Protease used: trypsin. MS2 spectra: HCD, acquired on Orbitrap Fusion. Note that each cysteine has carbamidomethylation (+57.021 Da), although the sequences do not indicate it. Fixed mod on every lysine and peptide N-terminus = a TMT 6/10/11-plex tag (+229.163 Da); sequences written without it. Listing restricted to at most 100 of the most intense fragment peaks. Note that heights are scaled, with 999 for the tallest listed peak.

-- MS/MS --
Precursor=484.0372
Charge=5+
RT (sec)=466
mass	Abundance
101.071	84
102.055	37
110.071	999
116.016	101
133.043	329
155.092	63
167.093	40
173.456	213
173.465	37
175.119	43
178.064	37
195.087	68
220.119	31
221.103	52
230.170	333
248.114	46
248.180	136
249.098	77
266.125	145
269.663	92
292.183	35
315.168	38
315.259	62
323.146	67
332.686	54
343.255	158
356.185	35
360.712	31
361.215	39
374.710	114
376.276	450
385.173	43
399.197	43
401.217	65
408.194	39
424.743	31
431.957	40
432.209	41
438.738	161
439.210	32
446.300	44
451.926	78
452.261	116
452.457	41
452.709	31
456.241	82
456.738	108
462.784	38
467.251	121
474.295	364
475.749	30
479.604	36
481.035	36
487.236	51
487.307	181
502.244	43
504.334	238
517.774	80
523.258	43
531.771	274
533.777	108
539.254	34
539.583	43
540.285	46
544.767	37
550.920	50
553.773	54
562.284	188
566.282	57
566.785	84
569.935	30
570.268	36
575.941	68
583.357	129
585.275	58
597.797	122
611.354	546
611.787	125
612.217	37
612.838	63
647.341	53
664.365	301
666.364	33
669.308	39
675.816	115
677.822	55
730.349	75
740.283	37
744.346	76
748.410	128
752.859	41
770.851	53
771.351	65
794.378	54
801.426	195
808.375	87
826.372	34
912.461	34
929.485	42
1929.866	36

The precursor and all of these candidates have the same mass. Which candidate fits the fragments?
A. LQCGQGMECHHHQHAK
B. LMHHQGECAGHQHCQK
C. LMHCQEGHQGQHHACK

Candidate B.

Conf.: very strong
Annotation:
| m/z | ion |
|---|---|
| 110.07 | H immonium |
| 611.35 | b(3) |
| 376.28 | y(1) |
| 474.30 | b(2) |
| 230.17 | whole tag |
| 133.04 | C(cam) immonium |
| 664.37 | y(3) |
| 531.77 | b(7)^2 |
| 504.33 | y(2) |
| 801.43 | y(4) |
| 562.28 | y(7)^2 |
| 487.31 | y(2)-NH3 |
| 438.74 | b(5)^2 |
| 343.26 | b(1) |
| 266.13 | internal-HQ |
| 583.36 | a(3) |
| 748.41 | b(4) |
| 611.79 | b(8)^2 |
| 467.25 | b(6)^2 |
| 675.82 | b(10)^2 |
| 374.71 | b(4)^2 |
| 533.78 | y(6)^2 |
| 808.38 | b(12)^2 |
| 101.07 | Q immonium |
| 744.35 | b(11)^2 |
| 195.09 | internal-GH |
| 323.15 | internal-HQG |
| 401.22 | y(4)^2 |
| 771.35 | y(11)^2 13C |
| 315.26 | a(1) |
| 677.82 | y(9)^2 |
| 332.69 | y(3)^2 |
| 553.77 | y(7)-NH3^2 |
| 647.34 | y(3)-NH3 |
| 770.85 | y(11)^2 |
| 446.30 | a(2) |
| 523.26 | b(7)-NH3^2 |
| 929.49 | y(5) |
| 167.09 | internal-GH-CO |
| 669.31 | y(9)-NH3^2 |
| 408.19 | b(8)^3 |
| 102.06 | E immonium |
| 356.19 | y(6)^3 |
| 912.46 | y(5)-NH3 |
| 826.37 | y(12)-NH3^2 |
| 539.25 | b(12)^3 |